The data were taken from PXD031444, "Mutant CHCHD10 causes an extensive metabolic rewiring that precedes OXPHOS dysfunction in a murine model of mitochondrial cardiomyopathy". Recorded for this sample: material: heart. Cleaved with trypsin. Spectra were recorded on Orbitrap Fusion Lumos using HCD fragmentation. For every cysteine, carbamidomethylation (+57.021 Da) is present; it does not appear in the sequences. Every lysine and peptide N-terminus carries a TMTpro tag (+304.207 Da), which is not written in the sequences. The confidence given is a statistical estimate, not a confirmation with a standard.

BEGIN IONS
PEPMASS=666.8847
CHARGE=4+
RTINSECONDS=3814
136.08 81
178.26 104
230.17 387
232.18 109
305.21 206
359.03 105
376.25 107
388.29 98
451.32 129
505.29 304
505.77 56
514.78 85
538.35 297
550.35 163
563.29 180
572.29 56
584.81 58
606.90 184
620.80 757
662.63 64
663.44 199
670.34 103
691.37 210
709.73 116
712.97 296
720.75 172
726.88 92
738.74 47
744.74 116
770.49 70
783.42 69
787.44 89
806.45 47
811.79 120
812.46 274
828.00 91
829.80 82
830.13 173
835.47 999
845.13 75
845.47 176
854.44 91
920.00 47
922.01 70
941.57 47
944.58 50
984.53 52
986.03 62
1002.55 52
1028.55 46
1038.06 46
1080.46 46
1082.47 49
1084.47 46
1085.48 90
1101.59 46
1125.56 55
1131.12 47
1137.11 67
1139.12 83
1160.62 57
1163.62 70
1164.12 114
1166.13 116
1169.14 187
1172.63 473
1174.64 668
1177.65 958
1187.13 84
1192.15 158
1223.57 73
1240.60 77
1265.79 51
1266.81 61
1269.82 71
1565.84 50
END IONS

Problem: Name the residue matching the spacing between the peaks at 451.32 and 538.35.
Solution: Spacing 87.03 -> serine (S), residue mass 87.03.

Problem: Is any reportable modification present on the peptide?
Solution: No, none.

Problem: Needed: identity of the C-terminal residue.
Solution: Lysine [K].

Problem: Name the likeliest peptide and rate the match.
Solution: AEWYRDDVLLKESK
Confidence: 99%

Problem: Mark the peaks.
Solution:
Y immonium: 136.08
intact tag: 305.21
b1: 376.25
y1: 451.32
b2: 505.29
b5++: 505.77
y2: 538.35
y4++: 550.35
b6++: 563.29
y5++: 606.90
b7++: 620.80
precursor-NH3++++: 662.63
y6++: 663.44
b8++: 670.34
b3: 691.37
b12+++: 709.73
y7++: 712.97
y12+++: 720.75
b9++: 726.88
b13+++: 738.74
y8++: 770.49
b10++: 783.42
y9++: 828.00
b4: 854.44
b6: 1125.56
b7-NH3: 1223.57
b7: 1240.60
b10: 1565.84

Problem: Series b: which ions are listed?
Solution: b1, b2, b3, b4, b5, b6, b7, b8, b9, b10, b12 and b13.